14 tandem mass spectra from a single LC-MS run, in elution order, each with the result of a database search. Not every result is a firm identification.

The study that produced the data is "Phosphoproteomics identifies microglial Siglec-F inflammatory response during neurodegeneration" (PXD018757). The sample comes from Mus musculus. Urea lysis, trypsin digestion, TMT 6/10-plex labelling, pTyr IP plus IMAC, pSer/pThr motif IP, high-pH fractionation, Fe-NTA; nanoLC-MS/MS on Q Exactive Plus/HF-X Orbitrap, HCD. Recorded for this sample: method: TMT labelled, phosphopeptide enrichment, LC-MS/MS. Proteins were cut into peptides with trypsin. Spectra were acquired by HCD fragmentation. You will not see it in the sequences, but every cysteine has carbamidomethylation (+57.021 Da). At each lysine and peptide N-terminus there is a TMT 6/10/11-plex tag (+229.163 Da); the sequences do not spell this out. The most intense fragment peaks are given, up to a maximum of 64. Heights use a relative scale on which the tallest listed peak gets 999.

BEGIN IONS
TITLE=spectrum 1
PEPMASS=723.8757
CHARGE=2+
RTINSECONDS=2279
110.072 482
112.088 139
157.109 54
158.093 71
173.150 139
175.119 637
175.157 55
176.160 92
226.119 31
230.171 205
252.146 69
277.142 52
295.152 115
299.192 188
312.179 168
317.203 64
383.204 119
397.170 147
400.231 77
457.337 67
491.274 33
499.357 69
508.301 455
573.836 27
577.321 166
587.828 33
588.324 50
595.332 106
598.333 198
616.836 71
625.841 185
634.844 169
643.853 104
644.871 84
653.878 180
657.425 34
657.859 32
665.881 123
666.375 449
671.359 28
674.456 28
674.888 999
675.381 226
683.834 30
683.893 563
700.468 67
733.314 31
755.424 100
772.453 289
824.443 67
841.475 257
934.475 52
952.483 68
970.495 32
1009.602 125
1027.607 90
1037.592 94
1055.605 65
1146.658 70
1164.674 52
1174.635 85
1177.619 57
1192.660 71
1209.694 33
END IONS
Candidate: LRASDS[Phospho]PVHR, probability 0.99
Labelled peaks:
mz,ion
110.072,imm(H)
112.088,imm(R-17)
157.109,y1-18
158.093,y1-17
175.119,y1
230.171,cleaved tag
295.152,y2-17
312.179,y2
491.274,y4-17
499.357,b2
508.301,y4
577.321,y5-98
587.828,b9-98^2
657.425,b4
674.888,parent-98^2
755.424,b5-17
772.453,b5
841.475,b6-98
1037.592,b8-98

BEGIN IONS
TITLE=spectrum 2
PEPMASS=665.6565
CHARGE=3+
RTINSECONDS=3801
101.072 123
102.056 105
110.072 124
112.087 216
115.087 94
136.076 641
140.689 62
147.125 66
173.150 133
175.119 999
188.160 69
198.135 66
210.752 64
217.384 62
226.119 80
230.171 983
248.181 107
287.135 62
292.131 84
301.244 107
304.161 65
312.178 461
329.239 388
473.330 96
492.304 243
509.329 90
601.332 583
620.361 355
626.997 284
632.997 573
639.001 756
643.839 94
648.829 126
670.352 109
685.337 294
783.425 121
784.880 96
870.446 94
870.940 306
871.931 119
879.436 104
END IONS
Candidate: VYQYSNSRS[Phospho]PSLER, probability 0.95
Labelled peaks:
mz,ion
101.072,imm(Q)
102.056,imm(E)
112.087,imm(R-17)
136.076,imm(Y)
175.119,y1
230.171,cleaved tag
287.135,y2-17
292.131,internal-YQ
301.244,a1
304.161,y2
329.239,b1
492.304,b2
601.332,y5
620.361,b3
632.997,parent-98^3
648.829,b9-98^2
670.352,y6-98
783.425,b4
784.880,y13-98^2

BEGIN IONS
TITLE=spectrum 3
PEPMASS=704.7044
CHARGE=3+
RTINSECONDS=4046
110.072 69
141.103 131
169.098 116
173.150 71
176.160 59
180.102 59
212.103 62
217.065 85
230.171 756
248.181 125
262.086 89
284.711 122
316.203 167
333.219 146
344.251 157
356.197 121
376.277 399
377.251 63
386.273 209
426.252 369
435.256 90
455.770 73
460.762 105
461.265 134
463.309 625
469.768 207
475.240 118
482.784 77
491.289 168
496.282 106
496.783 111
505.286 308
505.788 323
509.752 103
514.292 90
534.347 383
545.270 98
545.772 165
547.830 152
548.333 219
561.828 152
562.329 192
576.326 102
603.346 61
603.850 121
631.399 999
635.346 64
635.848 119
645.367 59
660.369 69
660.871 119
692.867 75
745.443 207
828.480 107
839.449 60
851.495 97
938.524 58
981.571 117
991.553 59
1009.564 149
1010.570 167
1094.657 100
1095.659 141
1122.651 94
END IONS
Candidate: RPIS[Phospho]ADSAIM[Oxidation]NPASK, probability 0.99
Labelled peaks:
mz,ion
141.103,internal-PA-28
169.098,internal-PA
212.103,internal-NP
230.171,cleaved tag
262.086,internal-M[Oxidation]N
316.203,y4^2
333.219,b4-98^2
376.277,y1
386.273,b1
426.252,b6-98^2
463.309,y2
469.768,b7-98^2
475.240,b6^2
505.286,b8-98^2
505.788,b8-98^2 isotope
509.752,b7-18^2
534.347,y3
545.270,b8-18^2
561.828,b9-98^2
562.329,b9-98^2 isotope
631.399,y4
635.346,b10-98^2
745.443,y5
828.480,y6-64
851.495,b6-98
938.524,b7-98
1009.564,b8-98
1010.570,b8-98 isotope
1122.651,b9-98

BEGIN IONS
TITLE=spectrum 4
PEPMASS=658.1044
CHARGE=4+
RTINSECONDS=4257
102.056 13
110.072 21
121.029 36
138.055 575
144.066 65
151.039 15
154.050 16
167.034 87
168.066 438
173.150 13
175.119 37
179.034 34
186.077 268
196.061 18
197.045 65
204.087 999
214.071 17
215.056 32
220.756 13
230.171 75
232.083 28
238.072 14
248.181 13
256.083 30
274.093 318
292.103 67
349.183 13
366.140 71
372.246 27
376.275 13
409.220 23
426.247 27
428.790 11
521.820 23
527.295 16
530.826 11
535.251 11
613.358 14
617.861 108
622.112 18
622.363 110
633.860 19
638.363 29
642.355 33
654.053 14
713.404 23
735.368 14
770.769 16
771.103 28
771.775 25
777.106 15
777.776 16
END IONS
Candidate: S[Phospho]KSLADIKESM[Oxidation]ETPPGR, probability 0.50 or SKS[Phospho]LADIKESM[Oxidation]ETPPGR, probability 0.30 or SKSLADIKES[Phospho]M[Oxidation]ETPPGR, probability 0.05
The doubt is over which residue is modified.
Labelled peaks (best match):
mz,ion
102.056,imm(E)
175.119,y1
230.171,cleaved tag
372.246,b3-98^2
409.220,y4-17
426.247,y4
428.790,b4-98^2
521.820,b6-98^2
527.295,y5

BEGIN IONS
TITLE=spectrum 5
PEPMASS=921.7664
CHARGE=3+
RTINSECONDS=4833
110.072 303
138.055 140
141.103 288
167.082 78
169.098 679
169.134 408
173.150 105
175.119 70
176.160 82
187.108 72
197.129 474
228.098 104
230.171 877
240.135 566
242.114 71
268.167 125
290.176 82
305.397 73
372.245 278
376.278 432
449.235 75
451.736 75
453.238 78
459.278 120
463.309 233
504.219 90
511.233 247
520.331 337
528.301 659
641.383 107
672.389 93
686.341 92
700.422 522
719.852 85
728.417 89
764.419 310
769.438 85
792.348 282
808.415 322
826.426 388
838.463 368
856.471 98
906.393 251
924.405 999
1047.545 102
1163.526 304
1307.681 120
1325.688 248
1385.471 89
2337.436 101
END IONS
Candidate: AASS[Phospho]PSNPAALPVASDSS[Phospho]PM[Oxidation]GSK, probability 0.45 or AASS[Phospho]PSNPAALPVAS[Phospho]DSSPM[Oxidation]GSK, probability 0.20 or AASS[Phospho]PSNPAALPVASDS[Phospho]SPM[Oxidation]GSK, probability 0.20
The doubt is over which residue is modified.
Labelled peaks (best match):
mz,ion
230.171,cleaved tag
240.135,internal-PAA
268.167,internal-PVA
372.245,b2
376.278,y1
459.278,b3
463.309,y2
520.331,y3
528.301,b4-98
700.422,y5-64
764.419,y5
792.348,b6-18
826.426,b7-98
906.393,b7-18
924.405,b7
1163.526,b10

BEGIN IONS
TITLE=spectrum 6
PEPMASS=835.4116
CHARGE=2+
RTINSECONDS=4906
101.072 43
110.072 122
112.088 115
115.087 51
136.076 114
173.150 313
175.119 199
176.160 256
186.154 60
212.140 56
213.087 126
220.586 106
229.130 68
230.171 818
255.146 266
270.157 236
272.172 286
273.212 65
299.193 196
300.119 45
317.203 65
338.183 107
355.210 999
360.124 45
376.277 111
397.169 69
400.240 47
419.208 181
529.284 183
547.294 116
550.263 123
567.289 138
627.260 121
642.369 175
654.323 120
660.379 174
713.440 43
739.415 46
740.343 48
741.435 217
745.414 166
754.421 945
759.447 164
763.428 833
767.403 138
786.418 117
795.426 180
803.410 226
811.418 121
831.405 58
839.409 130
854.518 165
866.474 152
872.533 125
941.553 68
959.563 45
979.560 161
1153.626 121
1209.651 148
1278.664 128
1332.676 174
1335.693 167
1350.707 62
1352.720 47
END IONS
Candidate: S[Phospho]TELVLSPDM[Oxidation]PR, probability 0.75 or ST[Phospho]ELVLSPDM[Oxidation]PR, probability 0.25
The doubt is over which residue is modified.
Labelled peaks (best match):
mz,ion
112.088,imm(R-17)
175.119,y1
230.171,cleaved tag
255.146,y2-17
272.172,y2
300.119,internal-SPD
355.210,y3-64
360.124,internal-PDM[Oxidation]
397.169,b1
400.240,b2-98
419.208,y3
529.284,b3-98
567.289,y5-64
627.260,b3
642.369,b4-98
654.323,y6-64
740.343,b4
741.435,b5-98
767.403,y7-64
786.418,parent-98^2
803.410,parent-64^2
811.418,a5
831.405,y7
839.409,b5
854.518,b6-98
866.474,y8-64
941.553,b7-98
979.560,y9-64
1153.626,b9-98
1209.651,y11-64

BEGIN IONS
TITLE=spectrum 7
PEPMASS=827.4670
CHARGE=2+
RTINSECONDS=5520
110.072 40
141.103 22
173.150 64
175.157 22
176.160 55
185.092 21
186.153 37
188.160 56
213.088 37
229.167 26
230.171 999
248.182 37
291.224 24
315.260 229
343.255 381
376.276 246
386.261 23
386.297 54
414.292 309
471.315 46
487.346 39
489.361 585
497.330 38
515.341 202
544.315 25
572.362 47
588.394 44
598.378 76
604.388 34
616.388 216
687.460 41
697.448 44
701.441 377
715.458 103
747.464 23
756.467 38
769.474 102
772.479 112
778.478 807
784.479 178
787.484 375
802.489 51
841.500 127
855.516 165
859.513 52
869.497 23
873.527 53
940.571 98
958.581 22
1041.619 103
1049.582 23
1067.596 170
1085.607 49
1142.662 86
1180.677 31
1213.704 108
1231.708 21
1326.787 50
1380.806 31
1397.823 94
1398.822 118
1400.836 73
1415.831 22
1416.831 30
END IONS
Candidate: LATTVS[Phospho]APDLK, probability 0.99
Labelled peaks:
mz,ion
185.092,internal-PD-28
213.088,internal-PD
230.171,cleaved tag
315.260,a1
343.255,b1
376.276,y1
386.297,a2
414.292,b2
487.346,a3
489.361,y2
497.330,b3-18
515.341,b3
588.394,a4
598.378,b4-18
604.388,y3
616.388,b4
687.460,a5
697.448,b5-18
701.441,y4
715.458,b5
772.479,y5
778.478,parent-98^2
784.479,b6-98
841.500,y6-98
855.516,b7-98
940.571,y7-98
1041.619,y8-98
1067.596,b9-98
1142.662,y9-98
1180.677,b10-98
1213.704,y10-98

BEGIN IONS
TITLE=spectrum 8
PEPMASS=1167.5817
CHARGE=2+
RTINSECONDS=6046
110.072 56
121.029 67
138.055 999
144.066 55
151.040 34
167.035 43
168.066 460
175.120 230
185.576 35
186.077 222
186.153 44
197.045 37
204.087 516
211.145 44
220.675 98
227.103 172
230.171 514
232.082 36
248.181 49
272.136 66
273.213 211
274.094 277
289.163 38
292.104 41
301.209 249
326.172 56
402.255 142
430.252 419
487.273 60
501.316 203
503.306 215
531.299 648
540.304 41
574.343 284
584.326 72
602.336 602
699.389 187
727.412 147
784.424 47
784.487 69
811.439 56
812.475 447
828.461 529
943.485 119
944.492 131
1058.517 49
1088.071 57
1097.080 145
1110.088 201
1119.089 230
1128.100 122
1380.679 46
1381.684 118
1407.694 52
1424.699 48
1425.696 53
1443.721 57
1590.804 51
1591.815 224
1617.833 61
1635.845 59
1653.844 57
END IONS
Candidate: AETAPLPT[Phospho]SVDDTPEVLNR, probability 0.55 or AETAPLPTS[Phospho]VDDTPEVLNR, probability 0.45
The doubt is over which residue is modified.
Labelled peaks (best match):
mz,ion
175.120,y1
211.145,internal-PL
227.103,internal-PE
230.171,cleaved tag
272.136,y2-17
273.213,a1
289.163,y2
301.209,b1
326.172,internal-PEV
402.255,a2
430.252,b2
501.316,y4
503.306,a3
531.299,b3
574.343,a4
584.326,b4-18
602.336,b4
699.389,b5
727.412,y6
811.439,y7-17
812.475,b6
828.461,y7
943.485,y8
944.492,y8 isotope
1058.517,y9
1424.699,y13-98
1425.696,y13-98 isotope

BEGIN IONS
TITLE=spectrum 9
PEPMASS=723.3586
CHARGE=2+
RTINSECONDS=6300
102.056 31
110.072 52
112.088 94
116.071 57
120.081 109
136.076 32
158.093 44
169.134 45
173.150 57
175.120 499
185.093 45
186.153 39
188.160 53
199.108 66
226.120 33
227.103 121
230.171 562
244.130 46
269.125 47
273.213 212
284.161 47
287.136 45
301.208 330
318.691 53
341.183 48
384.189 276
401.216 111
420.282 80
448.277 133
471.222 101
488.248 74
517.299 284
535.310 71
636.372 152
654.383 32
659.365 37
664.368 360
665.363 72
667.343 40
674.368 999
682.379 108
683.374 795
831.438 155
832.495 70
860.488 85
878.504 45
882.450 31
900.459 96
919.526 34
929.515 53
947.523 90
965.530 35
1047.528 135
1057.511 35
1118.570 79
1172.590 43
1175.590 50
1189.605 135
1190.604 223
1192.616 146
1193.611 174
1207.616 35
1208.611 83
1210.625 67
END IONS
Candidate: AFS[Phospho]FPVSPER, probability 0.99
Labelled peaks:
mz,ion
102.056,imm(E)
112.088,imm(R-17)
120.081,imm(F)
158.093,y1-17
175.120,y1
185.093,internal-SP
199.108,internal-PE-28
227.103,internal-PE
230.171,cleaved tag
273.213,a1
284.161,internal-PVS
287.136,y2-17
301.208,b1
384.189,y3-17
401.216,y3
420.282,a2
448.277,b2
471.222,y4-17
488.248,y4
517.299,b3-98
664.368,b4-98
667.343,y6-17
674.368,parent-98^2
831.438,y7
860.488,b6-98
900.459,y8-98
947.523,b7-98
1047.528,y9-98

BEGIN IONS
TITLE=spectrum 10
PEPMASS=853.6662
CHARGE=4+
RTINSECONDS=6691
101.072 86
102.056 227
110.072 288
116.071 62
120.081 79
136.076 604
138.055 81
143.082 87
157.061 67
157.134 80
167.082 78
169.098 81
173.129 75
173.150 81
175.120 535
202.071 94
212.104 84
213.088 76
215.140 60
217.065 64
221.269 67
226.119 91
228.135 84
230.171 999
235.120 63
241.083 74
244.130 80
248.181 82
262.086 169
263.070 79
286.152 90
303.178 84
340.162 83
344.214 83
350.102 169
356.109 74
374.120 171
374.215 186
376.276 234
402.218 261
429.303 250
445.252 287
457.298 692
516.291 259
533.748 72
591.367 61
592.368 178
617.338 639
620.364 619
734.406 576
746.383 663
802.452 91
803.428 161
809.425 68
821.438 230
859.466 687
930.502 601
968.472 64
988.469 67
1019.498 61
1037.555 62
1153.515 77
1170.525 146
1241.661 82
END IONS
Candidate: GGLYNSM[Oxidation]DSLDS[Phospho]NKAM[Oxidation]NLALETAAAQR, probability 0.90 or GGLYNSM[Oxidation]DS[Phospho]LDSNKAM[Oxidation]NLALETAAAQR, probability 0.10
The doubt is over which residue is modified.
Labelled peaks (best match):
mz,ion
101.072,imm(Q)
102.056,imm(E)
136.076,imm(Y)
143.082,internal-AA
175.120,y1
226.119,internal-TAA-18
228.135,internal-NL
230.171,cleaved tag
244.130,internal-TAA
262.086,internal-M[Oxidation]N
263.070,internal-M[Oxidation]D
286.152,y2-17
303.178,y2
344.214,b2
350.102,internal-SM[Oxidation]D
374.215,y3
429.303,a3
445.252,y4
457.298,b3
516.291,y5
592.368,a4
617.338,y6
620.364,b4
734.406,b5
746.383,y7
803.428,b6-18
821.438,b6
859.466,y8
930.502,y9
968.472,b7
1019.498,b8-64
1153.515,b9-17
1170.525,b9

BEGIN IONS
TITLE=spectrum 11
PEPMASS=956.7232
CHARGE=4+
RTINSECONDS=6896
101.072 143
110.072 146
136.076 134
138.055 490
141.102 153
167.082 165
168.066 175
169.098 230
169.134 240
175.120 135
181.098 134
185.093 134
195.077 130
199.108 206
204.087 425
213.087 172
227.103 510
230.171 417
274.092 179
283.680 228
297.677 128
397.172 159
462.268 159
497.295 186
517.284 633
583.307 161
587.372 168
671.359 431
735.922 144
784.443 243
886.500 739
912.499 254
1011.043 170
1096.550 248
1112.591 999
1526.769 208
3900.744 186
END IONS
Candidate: EGTPGLQDS[Phospho]PVAASPALQGPDPTSEPEPEVVVTSR, probability 0.75 or EGTPGLQDSPVAAS[Phospho]PALQGPDPTSEPEPEVVVTSR, probability 0.15
The doubt is over which residue is modified.
Labelled peaks (best match):
mz,ion
101.072,imm(Q)
141.102,internal-PA-28
167.082,internal-SP-18
169.098,internal-PA
175.120,y1
181.098,internal-TP-18
185.093,internal-SP
199.108,internal-TP
213.087,internal-PD
227.103,internal-EP
230.171,cleaved tag
462.268,y4
517.284,b3
671.359,b5
784.443,b6
886.500,y8
912.499,b7
1096.550,b9-98
1112.591,y10
1526.769,y14

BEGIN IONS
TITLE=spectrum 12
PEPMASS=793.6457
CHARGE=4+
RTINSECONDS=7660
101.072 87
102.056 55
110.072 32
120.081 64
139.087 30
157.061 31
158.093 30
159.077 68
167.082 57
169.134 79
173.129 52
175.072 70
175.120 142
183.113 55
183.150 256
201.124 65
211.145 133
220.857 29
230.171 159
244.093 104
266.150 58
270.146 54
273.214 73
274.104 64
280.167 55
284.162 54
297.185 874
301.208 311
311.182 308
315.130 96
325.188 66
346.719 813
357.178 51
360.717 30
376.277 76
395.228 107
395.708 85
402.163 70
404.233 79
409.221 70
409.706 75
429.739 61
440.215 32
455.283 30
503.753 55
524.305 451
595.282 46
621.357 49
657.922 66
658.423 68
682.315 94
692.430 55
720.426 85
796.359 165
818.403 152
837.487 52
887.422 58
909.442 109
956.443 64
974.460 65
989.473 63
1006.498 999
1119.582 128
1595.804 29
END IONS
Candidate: APGS[Phospho]PVSSLSADQASSSTLLPLNSGEFSR, probability 0.90
Labelled peaks:
mz,ion
101.072,imm(Q)
102.056,imm(E)
120.081,imm(F)
157.061,internal-SS-18
158.093,y1-17
159.077,internal-SA
173.129,internal-SL-28
175.072,internal-SS
175.120,y1
183.113,internal-SL-18
183.150,internal-LP-28
201.124,internal-SL
211.145,internal-LP
230.171,cleaved tag
244.093,internal-DQ
266.150,internal-PVS-18
273.214,a1
274.104,internal-SAD
284.162,internal-PVS
301.208,b1
315.130,internal-ADQ
325.188,internal-PLN
402.163,internal-SADQ
409.221,y3
455.283,b3
503.753,y9^2
524.305,b4-98
595.282,y5
621.357,b5-98
682.315,y6
720.426,b6-98
796.359,y7
818.403,b6
887.422,b7-18
909.442,y8
974.460,b8-18
989.473,y9-17
1006.498,y9
1119.582,y10

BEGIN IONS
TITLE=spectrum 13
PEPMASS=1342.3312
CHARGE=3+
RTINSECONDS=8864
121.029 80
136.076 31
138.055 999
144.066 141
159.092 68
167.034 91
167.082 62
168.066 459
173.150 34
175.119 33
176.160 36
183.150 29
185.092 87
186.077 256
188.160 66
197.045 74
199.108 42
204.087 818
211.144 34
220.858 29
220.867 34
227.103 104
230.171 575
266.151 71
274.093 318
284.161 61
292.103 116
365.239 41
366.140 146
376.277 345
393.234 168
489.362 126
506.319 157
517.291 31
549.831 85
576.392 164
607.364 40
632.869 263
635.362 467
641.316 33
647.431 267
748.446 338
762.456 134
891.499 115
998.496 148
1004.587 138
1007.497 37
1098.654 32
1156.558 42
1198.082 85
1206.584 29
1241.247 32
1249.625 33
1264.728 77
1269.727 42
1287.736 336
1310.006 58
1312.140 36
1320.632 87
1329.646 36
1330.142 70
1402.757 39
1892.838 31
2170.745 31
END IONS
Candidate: YLELPPRPS[Phospho]PESSESDWETLDPSVLEDASLK, probability 0.95
Labelled peaks:
mz,ion
136.076,imm(Y)
159.092,imm(W)
167.082,internal-PS-18
183.150,internal-LP-28
185.092,internal-PS
199.108,internal-PE-28
211.144,internal-LP
227.103,internal-PE
230.171,cleaved tag
266.151,internal-PSV-18
284.161,internal-PSV
365.239,a1
376.277,y1
393.234,b1
489.362,y2
506.319,b2
549.831,b7^2
576.392,y3
607.364,a3
632.869,b9-98^2
635.362,b3
641.316,internal-PSVLED
647.431,y4
748.446,b4
762.456,y5
891.499,y6
998.496,b16-98^2
1004.587,y7
1098.654,b7
1206.584,b19-98^2
1264.728,b9-98
1269.727,y10-18
1287.736,y10
1320.632,b21-98^2
1402.757,y11

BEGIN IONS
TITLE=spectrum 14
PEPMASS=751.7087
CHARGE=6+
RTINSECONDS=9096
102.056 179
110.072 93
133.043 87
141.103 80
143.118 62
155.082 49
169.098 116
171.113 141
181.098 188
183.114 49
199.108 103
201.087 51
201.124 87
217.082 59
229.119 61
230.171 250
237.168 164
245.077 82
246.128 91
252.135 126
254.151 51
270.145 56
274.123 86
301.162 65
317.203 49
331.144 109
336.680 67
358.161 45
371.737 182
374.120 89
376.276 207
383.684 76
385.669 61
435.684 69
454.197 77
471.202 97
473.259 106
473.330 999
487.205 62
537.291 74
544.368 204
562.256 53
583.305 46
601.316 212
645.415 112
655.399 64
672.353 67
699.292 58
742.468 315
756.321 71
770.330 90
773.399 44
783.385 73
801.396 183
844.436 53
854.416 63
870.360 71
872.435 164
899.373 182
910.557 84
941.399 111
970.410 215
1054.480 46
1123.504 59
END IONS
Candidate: SS[Phospho]SQAEAPPGSDSTNNALSLLDEELLCLGLTDPAPTAPK, probability 0.50 or SSS[Phospho]QAEAPPGSDSTNNALSLLDEELLCLGLTDPAPTAPK, probability 0.40
The doubt is over which residue is modified.
Labelled peaks (best match):
mz,ion
102.056,imm(E)
133.043,imm(C(cam))
141.103,internal-AP-28
143.118,internal-LG-28
155.082,internal-PG
169.098,internal-AP
171.113,internal-LG
181.098,internal-PT-18
183.114,internal-LS-18
199.108,internal-PT
201.087,internal-AE
201.124,internal-LS
217.082,internal-TD
229.119,internal-LD
230.171,cleaved tag
237.168,y2^2
245.077,internal-DE
246.128,internal-LC-28
252.135,internal-PPG
270.145,internal-APT
274.123,internal-LC
317.203,b1
331.144,internal-CLG
358.161,internal-LDE
371.737,y5^2
374.120,internal-DEE
376.276,y1
454.197,internal-PPGSD
473.259,b3-98
473.330,y2
487.205,internal-LDEE
544.368,y3
601.316,b4-98
645.415,y4
672.353,b5-98
699.292,b4
742.468,y5
770.330,b5
801.396,b6-98
872.435,b7-98
899.373,b6
910.557,y7
970.410,b7